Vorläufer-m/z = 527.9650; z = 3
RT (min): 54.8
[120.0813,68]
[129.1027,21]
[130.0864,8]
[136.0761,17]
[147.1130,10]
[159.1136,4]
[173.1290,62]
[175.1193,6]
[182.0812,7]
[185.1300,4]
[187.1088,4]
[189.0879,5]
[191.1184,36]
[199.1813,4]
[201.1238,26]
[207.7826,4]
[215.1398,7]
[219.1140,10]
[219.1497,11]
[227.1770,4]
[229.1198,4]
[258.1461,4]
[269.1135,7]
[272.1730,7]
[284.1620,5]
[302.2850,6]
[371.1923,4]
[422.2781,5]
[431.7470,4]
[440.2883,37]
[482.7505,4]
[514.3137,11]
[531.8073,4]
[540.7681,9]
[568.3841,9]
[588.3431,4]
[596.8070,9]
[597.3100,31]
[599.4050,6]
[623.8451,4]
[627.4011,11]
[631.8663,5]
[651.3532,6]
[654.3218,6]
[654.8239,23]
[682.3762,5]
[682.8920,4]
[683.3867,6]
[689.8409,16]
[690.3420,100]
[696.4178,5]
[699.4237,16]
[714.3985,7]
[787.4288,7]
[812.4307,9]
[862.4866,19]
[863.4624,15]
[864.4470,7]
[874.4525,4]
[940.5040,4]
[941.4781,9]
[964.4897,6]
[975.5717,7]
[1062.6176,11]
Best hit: AFTSLSLYMKPPVK - confident
PTMs: none; Explained intensity: 36%; Bond coverage: 10 of 13; From protein: Laminin subunit alpha-4 (LAMA4, Q16363); Position in protein: 857-870; Organism: Homo sapiens; Observed mass: 1580.873 Da
Annotated peaks:
147.1130 y1 +K
440.2883 y4 +PPV
568.3841 y5 +K
699.4237 y6 +M
862.4866 y7 +Y
431.7470 y7++
975.5717 y8 +L
1062.6176 y9 +S
531.8073 y9++
588.3431 y10++ +L
631.8663 y11++ +S
219.1140 b2 +AF
129.1027 y1-H2O
130.0864 y1-NH3
422.2781 y4-H2O
191.1184 a2
120.0813 immonium F
136.0761 immonium Y

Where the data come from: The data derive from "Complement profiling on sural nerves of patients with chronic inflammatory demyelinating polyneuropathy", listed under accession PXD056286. In terms of species, the sample is from Homo sapiens. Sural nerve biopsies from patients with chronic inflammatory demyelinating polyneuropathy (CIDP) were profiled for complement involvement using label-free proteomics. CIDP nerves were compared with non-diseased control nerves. Nerve lysed in 5% SDS Tris buffer with sonication, reduced with TCEP, alkylated with IAA, S-Trap trypsin digestion. 1 µg peptides on nanoLC C18 120 min gradient, Q Exactive HF, DDA. Conditions of this sample: material: sural nerve. The proteins were cleaved with trypsin. Note that the data were acquired on Q Exactive HF with HCD fragmentation.